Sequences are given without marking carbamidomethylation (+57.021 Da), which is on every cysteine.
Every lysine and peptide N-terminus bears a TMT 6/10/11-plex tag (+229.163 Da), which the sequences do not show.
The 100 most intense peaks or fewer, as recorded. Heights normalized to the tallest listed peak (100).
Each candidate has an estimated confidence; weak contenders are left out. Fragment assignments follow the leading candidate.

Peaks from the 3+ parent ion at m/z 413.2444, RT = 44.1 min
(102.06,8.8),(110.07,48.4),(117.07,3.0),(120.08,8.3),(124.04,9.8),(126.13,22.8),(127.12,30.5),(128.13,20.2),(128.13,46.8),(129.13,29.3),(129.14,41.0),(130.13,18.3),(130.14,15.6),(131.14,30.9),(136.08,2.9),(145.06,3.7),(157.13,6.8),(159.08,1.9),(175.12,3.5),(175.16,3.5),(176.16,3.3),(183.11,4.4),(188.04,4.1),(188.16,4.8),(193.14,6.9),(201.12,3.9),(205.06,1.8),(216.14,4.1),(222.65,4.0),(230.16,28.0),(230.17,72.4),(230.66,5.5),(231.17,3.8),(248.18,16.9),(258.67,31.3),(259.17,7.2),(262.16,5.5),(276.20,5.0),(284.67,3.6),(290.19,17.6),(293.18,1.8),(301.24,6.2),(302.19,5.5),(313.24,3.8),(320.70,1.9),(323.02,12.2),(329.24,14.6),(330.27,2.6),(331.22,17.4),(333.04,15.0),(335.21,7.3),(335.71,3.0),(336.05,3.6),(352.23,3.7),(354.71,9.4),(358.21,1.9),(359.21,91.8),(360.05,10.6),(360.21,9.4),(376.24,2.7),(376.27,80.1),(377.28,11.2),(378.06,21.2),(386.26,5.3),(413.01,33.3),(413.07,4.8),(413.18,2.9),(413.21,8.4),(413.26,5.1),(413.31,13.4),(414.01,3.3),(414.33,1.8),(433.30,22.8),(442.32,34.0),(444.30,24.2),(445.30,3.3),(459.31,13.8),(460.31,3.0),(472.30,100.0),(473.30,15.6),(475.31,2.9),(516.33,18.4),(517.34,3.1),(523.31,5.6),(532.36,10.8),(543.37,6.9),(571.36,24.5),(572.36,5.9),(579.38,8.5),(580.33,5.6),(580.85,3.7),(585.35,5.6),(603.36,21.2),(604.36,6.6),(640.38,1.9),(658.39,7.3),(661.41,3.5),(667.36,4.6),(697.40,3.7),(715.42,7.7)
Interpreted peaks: {"102.06": "immonium E", "126.13": "reporter ion", "127.12": "reporter ion", "128.13": "reporter ion", "128.13": "reporter ion", "129.13": "reporter ion", "129.14": "reporter ion", "130.13": "reporter ion", "130.14": "reporter ion", "131.14": "reporter ion", "230.16": "y2-CH4SO++", "230.17": "cleaved tag", "230.66": "y2-CH4SO++ M+1", "231.17": "cleaved tag M+1", "262.16": "y2++", "331.22": "a1", "359.21": "b1", "360.21": "b1 M+1", "376.27": "y1", "377.28": "y1 M+1", "444.30": "a2", "445.30": "a2 M+1", "459.31": "y2-CH4SO", "460.31": "y2-CH4SO M+1", "472.30": "b2", "473.30": "b2 M+1", "516.33": "y3-CH4SO", "517.34": "y3-CH4SO M+1", "523.31": "y2", "543.37": "a3", "571.36": "b3", "572.36": "b3 M+1", "580.33": "y3", "603.36": "y4-CH4SO", "604.36": "y4-CH4SO M+1", "640.38": "b4-H2O", "658.39": "b4", "667.36": "y4", "697.40": "b5-H2O", "715.42": "b5"}
Rank 1: EIVSGM(+15.99)K
How sure: 99%
Other possibilities: none
Error: -3.2 ppm | Matched intensity: 63% | Backbone bonds with an ion: 6 of 6 | From protein: Rho GDP-dissociation inhibitor 1 (Arhgdia, Q99PT1) | Position in protein: 121-127 | Species: Mus musculus | Order not fixed by the main ion series: none

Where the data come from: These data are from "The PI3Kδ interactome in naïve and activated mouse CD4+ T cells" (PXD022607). Material from Mus musculus was analysed. Experimental condition: material: CD4+ T cell blasts; extract: streptavidin affinity purification; mixed: p110δ-AviTag vs control pull-down, unstimulated vs TCR-stimulated. Digestion was done with trypsin. Spectra from Q Exactive Plus, fragmentation method HCD.